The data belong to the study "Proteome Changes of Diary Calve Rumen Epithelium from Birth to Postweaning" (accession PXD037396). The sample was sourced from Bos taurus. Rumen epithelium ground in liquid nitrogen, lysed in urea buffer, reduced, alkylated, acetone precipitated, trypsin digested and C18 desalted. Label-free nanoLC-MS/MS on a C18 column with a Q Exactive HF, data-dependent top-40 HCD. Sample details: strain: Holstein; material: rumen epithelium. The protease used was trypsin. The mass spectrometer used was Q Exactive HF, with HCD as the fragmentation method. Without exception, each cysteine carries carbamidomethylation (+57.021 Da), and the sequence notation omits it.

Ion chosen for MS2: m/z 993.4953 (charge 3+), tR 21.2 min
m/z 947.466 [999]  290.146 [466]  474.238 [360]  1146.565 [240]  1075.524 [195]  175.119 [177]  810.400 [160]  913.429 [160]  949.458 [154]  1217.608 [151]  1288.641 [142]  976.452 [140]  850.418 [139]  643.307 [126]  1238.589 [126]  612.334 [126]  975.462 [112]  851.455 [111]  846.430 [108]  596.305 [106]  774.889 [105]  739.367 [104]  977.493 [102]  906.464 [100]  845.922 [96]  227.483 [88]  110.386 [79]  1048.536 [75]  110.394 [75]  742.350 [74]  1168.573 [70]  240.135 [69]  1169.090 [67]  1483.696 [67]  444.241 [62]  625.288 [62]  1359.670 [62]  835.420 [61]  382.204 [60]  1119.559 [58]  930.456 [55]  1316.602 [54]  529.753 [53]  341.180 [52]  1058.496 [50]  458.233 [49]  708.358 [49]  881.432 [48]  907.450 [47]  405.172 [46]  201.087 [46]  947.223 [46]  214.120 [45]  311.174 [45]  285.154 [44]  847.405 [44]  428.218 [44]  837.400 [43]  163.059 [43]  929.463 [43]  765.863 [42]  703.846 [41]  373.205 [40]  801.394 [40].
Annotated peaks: 175.12 (y1) | 458.23 (y4) | 850.42 (y8) | 947.47 (y9) | 474.24 (y9^2) | 1075.52 (y10) | 1146.57 (y11) | 1217.61 (y12) | 1288.64 (y13) | 1359.67 (y14) | 906.46 (y20^2) | 1168.57 (y25^2) | 428.22 (b5) | 643.31 (b7) | 1238.59 (b13) | 703.85 (b15^2) | 739.37 (b16^2) | 774.89 (b17^2) | 810.40 (b18^2) | 845.92 (b19^2) | 881.43 (b20^2) | 929.46 (y9-H2O) | 930.46 (y9-NH3) | 1058.50 (y10-NH3) | 529.75 (y10-NH3^2) | 625.29 (b7-H2O) | 801.39 (b18-H2O^2) | 837.40 (b19-NH3^2) | 201.09 (int. AE) | 214.12 (int. AAA) | 240.14 (int. APA) | 285.15 (int. AAAA) | 311.17 (int. APAA) | 341.18 (int. PDK) | 596.31 (int. PDKPSA) | 846.43 (b19^2 iso1)
Candidate sequences:
#1 GVAEASQPDKPSAPAAAAAAAAQPPASHGPER [99%]
Elemental formula: C126H200N40O44; Calculated mass: 2977.4642 Da; Precursor mass error: -0.0 ppm; Explained intensity: 63%; Backbone bonds with an ion: 16 of 31; Protein: BAG family molecular chaperone regulator 3 (BAG3, F1MIU2); Residues: 141-172; Species: Bos taurus; Precursor neutral mass: 2977.464 Da